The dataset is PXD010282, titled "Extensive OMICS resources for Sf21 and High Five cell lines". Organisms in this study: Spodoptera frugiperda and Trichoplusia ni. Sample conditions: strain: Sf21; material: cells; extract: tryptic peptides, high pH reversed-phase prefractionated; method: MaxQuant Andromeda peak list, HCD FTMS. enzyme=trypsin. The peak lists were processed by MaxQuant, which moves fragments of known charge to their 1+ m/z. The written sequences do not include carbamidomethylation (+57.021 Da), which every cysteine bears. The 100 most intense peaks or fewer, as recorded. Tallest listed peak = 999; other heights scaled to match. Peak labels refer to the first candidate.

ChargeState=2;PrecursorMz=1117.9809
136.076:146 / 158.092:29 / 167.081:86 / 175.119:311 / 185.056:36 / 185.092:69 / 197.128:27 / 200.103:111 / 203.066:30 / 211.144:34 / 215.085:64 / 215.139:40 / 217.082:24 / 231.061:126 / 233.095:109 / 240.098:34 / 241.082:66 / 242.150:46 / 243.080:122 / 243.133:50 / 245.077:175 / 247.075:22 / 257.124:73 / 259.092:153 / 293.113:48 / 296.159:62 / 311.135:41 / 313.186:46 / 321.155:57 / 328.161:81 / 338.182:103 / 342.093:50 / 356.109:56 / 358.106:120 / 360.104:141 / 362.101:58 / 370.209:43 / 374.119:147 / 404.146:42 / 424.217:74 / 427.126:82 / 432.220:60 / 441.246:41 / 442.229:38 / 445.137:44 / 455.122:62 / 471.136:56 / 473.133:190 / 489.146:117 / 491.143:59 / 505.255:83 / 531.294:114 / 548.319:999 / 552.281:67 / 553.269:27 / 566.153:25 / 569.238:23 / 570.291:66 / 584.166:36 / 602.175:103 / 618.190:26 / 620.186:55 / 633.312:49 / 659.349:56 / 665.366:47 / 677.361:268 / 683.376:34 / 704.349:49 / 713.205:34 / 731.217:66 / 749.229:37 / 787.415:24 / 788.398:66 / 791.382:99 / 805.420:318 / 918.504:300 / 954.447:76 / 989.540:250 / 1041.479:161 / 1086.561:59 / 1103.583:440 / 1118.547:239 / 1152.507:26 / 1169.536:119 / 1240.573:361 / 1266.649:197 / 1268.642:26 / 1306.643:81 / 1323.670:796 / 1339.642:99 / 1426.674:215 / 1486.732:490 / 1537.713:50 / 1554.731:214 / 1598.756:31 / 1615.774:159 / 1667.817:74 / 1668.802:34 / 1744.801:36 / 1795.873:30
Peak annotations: y1 +R 175.119, y2 +Y 338.182, y4 +PL 548.319, y5 +E 677.361, y6 +Q 805.420, y7 +L 918.504, y8 +A 989.540, y9 +N 1103.583, y10 +Y 1266.649, y11 +G 1323.670, y12 +Y 1486.732, y13 +E 1615.774, b4 491.143, b5 +E 620.186, b6 +E 749.229, y1-NH3 158.092, y2-NH3 321.155, y4-NH3 531.294, y5-H2O 659.349, y6-H2O 787.415, y6-NH3 788.398, y9-NH3 1086.561, y11-NH3 1306.643, y13-NH3 1598.756, b2-H2O 243.080, b3-H2O 358.106, b4-H2O 473.133, b5-H2O 602.175, b6-H2O 731.217, a2 233.095, int. DD-CO 203.066, int. PL 211.144, int. DE-CO 217.082, int. DD 231.061, int. EE-H2O 241.082, int. LQ 242.150, int. DE 245.077, int. MD 247.075, int. EE 259.092, int. EY 293.113, int. ALQ 313.186, int. DDE-H2O 342.093, int. DEE-H2O 356.109, int. DDE 360.104, int. MDD 362.101, int. DEE 374.119, int. ALQE 442.229, int. DDEE 489.146, Y immonium 136.076
ID: EMDDEEYGYNALQEPLYR, probability 99%
Mods: none
Elemental formula: C97H139N23O36S
Precursor error: -0.1 ppm
Explained intensity: 67%
Neutral mass: 2233.947 Da
Order not shown by the fragments: E1-D4, P15-L16